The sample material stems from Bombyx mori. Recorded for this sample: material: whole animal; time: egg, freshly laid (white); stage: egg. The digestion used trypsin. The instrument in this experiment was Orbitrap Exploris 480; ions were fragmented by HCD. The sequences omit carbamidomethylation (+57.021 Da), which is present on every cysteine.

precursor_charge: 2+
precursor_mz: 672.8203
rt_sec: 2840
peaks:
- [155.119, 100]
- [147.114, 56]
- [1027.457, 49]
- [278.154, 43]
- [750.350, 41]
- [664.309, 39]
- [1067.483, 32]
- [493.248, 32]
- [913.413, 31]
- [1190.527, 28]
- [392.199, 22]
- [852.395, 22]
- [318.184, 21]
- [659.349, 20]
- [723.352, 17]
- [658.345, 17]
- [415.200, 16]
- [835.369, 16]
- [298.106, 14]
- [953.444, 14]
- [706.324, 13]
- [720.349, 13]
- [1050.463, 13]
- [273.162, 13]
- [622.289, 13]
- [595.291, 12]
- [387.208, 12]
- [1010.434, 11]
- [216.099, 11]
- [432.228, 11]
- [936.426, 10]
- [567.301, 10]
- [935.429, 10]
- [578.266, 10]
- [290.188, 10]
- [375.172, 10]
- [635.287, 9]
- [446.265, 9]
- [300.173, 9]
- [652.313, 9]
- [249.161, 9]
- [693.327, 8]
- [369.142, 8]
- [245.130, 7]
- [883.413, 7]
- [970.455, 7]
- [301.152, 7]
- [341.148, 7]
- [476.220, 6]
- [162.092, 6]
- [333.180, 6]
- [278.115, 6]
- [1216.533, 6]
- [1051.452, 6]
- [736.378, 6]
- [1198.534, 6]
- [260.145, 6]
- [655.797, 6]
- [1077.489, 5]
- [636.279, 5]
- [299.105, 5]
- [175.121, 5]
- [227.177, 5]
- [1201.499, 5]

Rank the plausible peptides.
  [Delta:H(2)C(2)]-KYNYGAETNMK (90%)

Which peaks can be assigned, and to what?
| m/z | ion |
|---|---|
| 147.114 | y1 |
| 155.119 | b1 |
| 216.099 | int TN |
| 260.145 | y2-18 |
| 278.115 | int YN |
| 278.154 | y2 |
| 290.188 | a2 |
| 300.173 | b2-18 |
| 318.184 | b2 |
| 375.172 | y3-17 |
| 392.199 | y3 |
| 415.200 | b3-17 |
| 432.228 | b3 |
| 476.220 | y4-17 |
| 493.248 | y4 |
| 567.301 | a4 |
| 578.266 | b4-17 |
| 595.291 | b4 |
| 622.289 | y5 |
| 635.287 | b5-17 |
| 652.313 | b5 |
| 664.309 | parent-17^2+ |
| 693.327 | y6 |
| 706.324 | b6-17 |
| 723.352 | b6 |
| 750.350 | y7 |
| 835.369 | b7-17 |
| 852.395 | b7 |
| 913.413 | y8 |
| 935.429 | b8-18 |
| 936.426 | b8-18 13C |
| 953.444 | b8 |
| 1010.434 | y9-17 |
| 1027.457 | y9 |
| 1050.463 | b9-17 |
| 1067.483 | b9 |
| 1190.527 | y10 |
| 1198.534 | b10 |

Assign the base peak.
Peak at m/z 155.119, assigned b1: the first residue (K), charge 1+.